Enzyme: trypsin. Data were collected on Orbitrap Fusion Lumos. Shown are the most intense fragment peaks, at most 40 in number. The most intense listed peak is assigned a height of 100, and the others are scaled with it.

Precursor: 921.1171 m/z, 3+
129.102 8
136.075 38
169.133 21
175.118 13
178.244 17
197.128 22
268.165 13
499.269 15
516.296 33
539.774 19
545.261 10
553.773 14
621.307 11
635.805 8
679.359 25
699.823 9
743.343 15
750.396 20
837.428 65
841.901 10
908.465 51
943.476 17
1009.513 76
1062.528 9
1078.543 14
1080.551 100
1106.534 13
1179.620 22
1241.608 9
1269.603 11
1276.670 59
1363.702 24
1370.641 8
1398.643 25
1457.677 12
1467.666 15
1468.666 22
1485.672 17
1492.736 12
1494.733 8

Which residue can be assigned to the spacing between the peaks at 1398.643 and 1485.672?
Peak-to-peak difference 87.029; matches serine (S), residue mass 87.032.

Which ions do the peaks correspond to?
1080.551 y10+, 1009.513 y9+, 837.428 y7+, 1276.670 y12+, 908.465 y8+, 136.075 imm(Y), 516.296 y4+, 1398.643 b11+, 679.359 y5+, 1363.702 y13+, 1179.620 y11+, 1468.666 b12-H2O+ 13C, 197.128 int(PV), 169.133 int(PV-CO), 750.396 y6+, 943.476 b8+, 1485.672 b12+, 1467.666 b12-H2O+, 499.269 y4-NH3+, 743.343 b12++, 553.773 b9++, 1078.543 a9+, 175.118 y1+, 268.165 int(PVA), 1106.534 b9+, 1457.677 a12+, 1492.736 y14+, 1269.603 b10+, 545.261 b9-NH3++, 699.823 b11++, 1241.608 a10+, 1370.641 a11+

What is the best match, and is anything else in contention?
KFRPNEGNYYESPVATASAYPLMR
Reliability: almost certain

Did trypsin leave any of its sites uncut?
Total missed: 1 (after K1).

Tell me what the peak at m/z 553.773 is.
Ion b9++ is the peak at m/z 553.773: the first 9 residues (KFRPNEGNY), charge 2+.

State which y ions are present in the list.
y1, y4, y5, y6, y7, y8, y9, y10, y11, y12, y13 and y14.